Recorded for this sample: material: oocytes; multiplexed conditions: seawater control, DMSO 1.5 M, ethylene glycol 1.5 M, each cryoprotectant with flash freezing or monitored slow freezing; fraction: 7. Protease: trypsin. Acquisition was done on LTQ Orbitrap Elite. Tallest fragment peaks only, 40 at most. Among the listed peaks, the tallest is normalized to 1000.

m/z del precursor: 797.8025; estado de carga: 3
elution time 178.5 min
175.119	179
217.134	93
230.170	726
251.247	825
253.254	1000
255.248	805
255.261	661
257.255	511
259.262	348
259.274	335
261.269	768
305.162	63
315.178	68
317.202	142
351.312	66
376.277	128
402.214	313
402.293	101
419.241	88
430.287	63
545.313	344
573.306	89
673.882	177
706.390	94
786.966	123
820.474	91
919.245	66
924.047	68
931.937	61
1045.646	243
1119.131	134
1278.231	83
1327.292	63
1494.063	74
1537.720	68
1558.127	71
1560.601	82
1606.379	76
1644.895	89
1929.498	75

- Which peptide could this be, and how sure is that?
  (+229.16)-SIDLSK(+229.16)EDLLLSSLPFR
Confidence in the match: near certain, 99%

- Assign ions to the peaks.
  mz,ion
230.170,intact tag
545.313,b3
402.214,y3-NH3
1045.646,y9
175.119,y1
673.882,b8++
317.202,b1
786.966,b10++
402.293,a2
706.390,y6
419.241,y3
924.047,y14++
305.162,y2-NH3
430.287,b2

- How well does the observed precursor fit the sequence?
  The error is +1.3 ppm relative to the theoretical m/z of 797.8015.

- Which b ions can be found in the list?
  b1, b2, b3, b8 and b10.